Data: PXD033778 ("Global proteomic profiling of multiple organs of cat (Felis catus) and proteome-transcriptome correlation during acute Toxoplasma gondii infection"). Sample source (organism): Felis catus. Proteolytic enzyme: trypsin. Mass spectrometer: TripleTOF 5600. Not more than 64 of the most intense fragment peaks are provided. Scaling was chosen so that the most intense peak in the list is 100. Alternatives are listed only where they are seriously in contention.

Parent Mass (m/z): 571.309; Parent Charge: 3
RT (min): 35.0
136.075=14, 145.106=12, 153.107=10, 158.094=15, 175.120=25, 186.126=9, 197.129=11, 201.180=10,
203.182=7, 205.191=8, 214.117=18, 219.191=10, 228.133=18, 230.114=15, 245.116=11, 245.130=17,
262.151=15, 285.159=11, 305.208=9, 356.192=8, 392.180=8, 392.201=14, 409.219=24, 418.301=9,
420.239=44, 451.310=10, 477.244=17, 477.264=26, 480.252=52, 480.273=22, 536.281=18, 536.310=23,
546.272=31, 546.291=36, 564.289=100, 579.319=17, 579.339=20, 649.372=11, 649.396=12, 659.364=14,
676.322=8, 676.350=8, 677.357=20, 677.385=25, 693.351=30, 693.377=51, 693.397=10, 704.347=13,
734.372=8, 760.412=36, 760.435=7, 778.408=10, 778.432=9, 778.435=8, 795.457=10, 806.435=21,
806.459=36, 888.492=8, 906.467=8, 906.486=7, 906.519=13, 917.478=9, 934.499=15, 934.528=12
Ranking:
#1 [iTRAQ8plex]-DGSLTQLNVAFSR: 0.99
Modifications: an iTRAQ 8-plex tag on the N-terminus
Elemental formula: C67[13C]7H122N21[15N]O24
Calculated mass: 1710.9208 Da
Share of listed intensity explained: 53%
Bond coverage: 12 of 12
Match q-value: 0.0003
Protein: NADPH--cytochrome P450 reductase (POR, A0ABI7WFJ3)
Position in protein: 707-719
Measured neutral mass: 1710.905 Da
Peak identities: y_1-NH3 = 158.094, y_1 = 175.120, LN internal = 228.133, TQ internal = 230.114, y_2 = 262.151, QLN internal = 356.192, y_3 = 409.219, b_1 = 420.239, b_2 = 477.264, y_4 = 480.252, b_3-H2O = 546.291, b_3 = 564.289, y_5 = 579.319, b_4-H2O = 659.364, y_6-NH3 = 676.350, b_4 = 677.385, y_6 = 693.377, b_5-H2O = 760.412, b_5 = 778.432, y_7 = 806.459, b_6 = 906.486, y_8-NH3 = 917.478, y_8 = 934.499